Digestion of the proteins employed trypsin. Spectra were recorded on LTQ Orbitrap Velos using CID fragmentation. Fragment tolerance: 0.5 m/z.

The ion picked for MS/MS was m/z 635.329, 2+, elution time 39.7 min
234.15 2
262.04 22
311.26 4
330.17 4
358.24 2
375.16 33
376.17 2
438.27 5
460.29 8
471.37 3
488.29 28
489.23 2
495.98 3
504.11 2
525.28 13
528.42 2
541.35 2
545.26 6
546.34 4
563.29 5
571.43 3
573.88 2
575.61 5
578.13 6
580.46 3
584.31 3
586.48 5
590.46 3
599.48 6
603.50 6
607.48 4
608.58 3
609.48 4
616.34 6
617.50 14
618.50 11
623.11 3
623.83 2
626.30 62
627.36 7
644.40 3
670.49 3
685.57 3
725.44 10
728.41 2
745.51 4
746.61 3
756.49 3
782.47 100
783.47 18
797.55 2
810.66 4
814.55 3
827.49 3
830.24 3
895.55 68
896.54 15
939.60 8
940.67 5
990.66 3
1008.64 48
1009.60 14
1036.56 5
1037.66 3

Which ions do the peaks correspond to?
y4 438.27 | y5 525.28 | y6 626.30 | y7 725.44 | y8 782.47 | y9 895.55 | y10 1008.64 | b2 262.04 | b3 375.16 | b4 488.29 | b5 545.26 | b6 644.40 | b7 745.51 | b10 1036.56 | y10-H2O 990.66 | b3-NH3 358.24 | b7-NH3 728.41 | a4 460.29 | a6 616.34 | b3 isotope 376.17 | b4 isotope 489.23 | y8 isotope 783.47 | y9 isotope 896.54 | y10 isotope 1009.60 | b10 isotope 1037.66

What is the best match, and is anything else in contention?
1) NM(ox)IIGVTSGFSK - confident